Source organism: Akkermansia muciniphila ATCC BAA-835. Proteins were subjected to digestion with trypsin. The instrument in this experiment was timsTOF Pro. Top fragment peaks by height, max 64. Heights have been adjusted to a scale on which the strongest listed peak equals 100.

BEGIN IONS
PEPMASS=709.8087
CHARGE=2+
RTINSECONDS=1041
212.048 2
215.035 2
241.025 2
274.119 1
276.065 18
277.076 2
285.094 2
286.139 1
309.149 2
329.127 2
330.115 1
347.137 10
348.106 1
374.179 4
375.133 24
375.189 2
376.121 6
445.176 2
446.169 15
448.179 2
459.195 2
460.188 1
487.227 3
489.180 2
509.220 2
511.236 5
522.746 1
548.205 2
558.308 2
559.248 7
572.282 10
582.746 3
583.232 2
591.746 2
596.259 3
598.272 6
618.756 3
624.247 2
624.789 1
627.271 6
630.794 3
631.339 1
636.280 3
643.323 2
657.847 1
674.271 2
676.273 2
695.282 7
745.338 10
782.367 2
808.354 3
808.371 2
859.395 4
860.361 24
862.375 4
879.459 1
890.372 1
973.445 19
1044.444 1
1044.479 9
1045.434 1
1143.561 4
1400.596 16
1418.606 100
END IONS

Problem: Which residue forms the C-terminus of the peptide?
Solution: Phenylalanine, F.

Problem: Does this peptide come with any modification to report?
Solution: Yes, this peptide has carbamidomethylation on C1.

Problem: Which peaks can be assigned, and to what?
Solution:
mz,ion
374.18,y3
511.24,y4
598.27,y5
745.34,y6
860.36,y7
973.45,y8
487.23,y8^2
1044.48,y9
522.75,y9^2
1143.56,y10
572.28,y10^2
276.07,b2
375.13,b3
446.17,b4
559.25,b5
674.27,b6
1045.43,b9
591.75,b10^2
627.27,b11^2
890.37,b8-H2O
582.75,b10-H2O^2
347.14,a3
1418.61,prec
286.14,internal DVA
509.22,internal FSHH

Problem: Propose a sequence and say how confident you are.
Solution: C(cam)DVAIDFSHHAF (99%)

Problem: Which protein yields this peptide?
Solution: 4-hydroxy-tetrahydrodipicolinate reductase (dapB, B2UMF1), residues 46 to 57.

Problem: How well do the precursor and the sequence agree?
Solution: The expected m/z is 709.8115, making the error -4.0 ppm.